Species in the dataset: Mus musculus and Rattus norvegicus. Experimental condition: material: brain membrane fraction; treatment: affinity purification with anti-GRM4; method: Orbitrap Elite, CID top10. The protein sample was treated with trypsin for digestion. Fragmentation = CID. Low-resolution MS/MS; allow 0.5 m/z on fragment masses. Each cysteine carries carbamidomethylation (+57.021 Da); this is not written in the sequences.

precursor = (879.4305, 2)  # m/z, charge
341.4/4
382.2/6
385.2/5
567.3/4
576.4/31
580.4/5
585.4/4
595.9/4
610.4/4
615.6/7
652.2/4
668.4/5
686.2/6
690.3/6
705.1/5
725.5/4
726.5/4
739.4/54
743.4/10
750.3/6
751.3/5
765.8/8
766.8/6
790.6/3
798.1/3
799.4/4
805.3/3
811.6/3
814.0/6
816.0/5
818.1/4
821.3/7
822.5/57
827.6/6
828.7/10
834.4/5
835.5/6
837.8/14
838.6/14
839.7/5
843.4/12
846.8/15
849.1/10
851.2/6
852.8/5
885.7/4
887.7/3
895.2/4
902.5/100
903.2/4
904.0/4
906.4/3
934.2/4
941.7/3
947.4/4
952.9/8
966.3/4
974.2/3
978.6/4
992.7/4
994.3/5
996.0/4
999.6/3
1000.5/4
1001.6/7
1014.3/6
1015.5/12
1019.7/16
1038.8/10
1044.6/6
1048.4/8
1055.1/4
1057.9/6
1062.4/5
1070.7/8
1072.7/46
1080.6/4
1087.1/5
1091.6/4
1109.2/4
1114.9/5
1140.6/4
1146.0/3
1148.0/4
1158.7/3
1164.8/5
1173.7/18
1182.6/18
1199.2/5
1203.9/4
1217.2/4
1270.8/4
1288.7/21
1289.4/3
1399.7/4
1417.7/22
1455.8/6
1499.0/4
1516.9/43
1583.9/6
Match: LQVEDTGIYYCLQR
ID confidence: 99%
Calculated monoisotopic mass: 1756.8454 Da
Error: +0.6 ppm
Share of listed intensity explained: 51%
Bond coverage: 11 of 13
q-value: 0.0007
Source protein: Ig-like domain-containing protein (ENSRNOG00000064930, A0A8I6G8N8)
Residues: 105-118
Neutral mass: 1756.846 Da
Fragment annotation: 576.4 is y4 | 739.4 is y5 +Y | 902.5 is y6 +Y | 1015.5 is y7 +I | 1072.7 is y8 +G | 1173.7 is y9 +T | 1288.7 is y10 +D | 1417.7 is y11 +E | 1516.9 is y12 +V | 341.4 is b3 +LQV | 585.4 is b5 +ED | 743.4 is b7 +TG | 1019.7 is b9 +IY | 1182.6 is b10 +Y | 1455.8 is b12 +CL | 1583.9 is b13 +Q | 1270.8 is y10-H2O | 1399.7 is y11-H2O | 567.3 is b5-H2O | 668.4 is b6-H2O | 725.5 is b7-H2O | 838.6 is b8-H2O | 1001.6 is b9-H2O | 1164.8 is b10-H2O | 839.7 is b8-H2O M+1